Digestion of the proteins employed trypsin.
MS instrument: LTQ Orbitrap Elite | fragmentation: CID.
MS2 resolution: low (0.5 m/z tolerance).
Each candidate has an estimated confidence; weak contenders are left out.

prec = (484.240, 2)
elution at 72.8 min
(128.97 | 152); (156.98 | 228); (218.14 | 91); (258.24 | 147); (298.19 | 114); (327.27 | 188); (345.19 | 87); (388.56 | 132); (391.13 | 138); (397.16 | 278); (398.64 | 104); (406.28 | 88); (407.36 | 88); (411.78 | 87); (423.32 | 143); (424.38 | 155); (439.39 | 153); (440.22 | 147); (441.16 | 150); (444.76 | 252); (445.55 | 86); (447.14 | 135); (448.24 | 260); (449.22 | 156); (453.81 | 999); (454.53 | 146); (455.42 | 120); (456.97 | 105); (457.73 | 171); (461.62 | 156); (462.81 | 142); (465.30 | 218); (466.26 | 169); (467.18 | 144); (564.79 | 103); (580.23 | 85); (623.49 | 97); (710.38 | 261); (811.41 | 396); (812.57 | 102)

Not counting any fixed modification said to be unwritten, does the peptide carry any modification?
Yes. To report: carbamylation on the N-terminus.

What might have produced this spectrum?
[+43.0058]-ITSFEEAK
ID confidence: 0.85

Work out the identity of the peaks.
811.41 = y7, 710.38 = y6, 156.98 = b1, 327.27 = b3-H2O, 258.24 = b2, 812.57 = y7 isotope, 623.49 = y5, 218.14 = y2, 406.28 = y7 2+, 345.19 = b3

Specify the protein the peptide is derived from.
Protein phosphatase 3 catalytic subunit alpha (PPP3CA, Q08209), residues 467 to 474.

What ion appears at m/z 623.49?
Ion: y5. m/z: 623.49. Corresponds to the last 5 residues (FEEAK), charge 1+.

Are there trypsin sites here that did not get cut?
Missed cleavages: none.

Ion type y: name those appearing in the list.
y2, y5, y6 and y7.